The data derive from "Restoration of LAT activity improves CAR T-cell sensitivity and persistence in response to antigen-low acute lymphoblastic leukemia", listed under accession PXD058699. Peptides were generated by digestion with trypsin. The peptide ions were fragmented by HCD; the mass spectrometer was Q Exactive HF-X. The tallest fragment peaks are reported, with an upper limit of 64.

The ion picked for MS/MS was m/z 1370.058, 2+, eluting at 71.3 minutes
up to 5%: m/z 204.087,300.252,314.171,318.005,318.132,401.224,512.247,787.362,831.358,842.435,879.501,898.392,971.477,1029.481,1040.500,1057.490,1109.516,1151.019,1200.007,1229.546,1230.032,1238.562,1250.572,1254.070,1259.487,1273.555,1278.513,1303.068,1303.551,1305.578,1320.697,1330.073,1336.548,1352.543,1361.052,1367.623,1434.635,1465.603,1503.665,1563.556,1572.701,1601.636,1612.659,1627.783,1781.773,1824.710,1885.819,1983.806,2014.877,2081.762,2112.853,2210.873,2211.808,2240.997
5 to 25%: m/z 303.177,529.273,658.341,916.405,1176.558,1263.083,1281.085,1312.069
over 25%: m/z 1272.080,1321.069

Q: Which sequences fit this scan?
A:
1. LESTARPSES[+79.9663]S[+79.9663]EEFLEEEPEQR (very high, 99%)

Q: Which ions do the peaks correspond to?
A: y2 303.18 | y4-NH3 512.25 | y4 529.27 | b6 658.34 | y6 787.36 | b8 842.44 | y7-H2O 898.39 | y7 916.41 | b9 971.48 | y8 1029.48 | b10-H3PO4 1040.50 | y9 1176.56 | y20-H3PO4^2+ 1200.01 | y10 1305.58 | p-H3PO4^2+ 1321.07 | b12-H3PO4 1336.55 | p-H2O^2+ 1361.05 | y11 1434.64 | b13-H3PO4 1465.60 | y12-H3PO4 1503.67 | b13 1563.56 | y12 1601.64 | b14-H3PO4 1612.66 | b17-H3PO4 1983.81 | b17 2081.76 | b18-H3PO4 2112.85

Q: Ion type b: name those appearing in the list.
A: b6, b8, b9, b13 and b17.

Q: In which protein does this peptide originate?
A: Soluble lamin-associated protein of 75 kDa (FAM169A, Q9Y6X4), residues 369 to 390.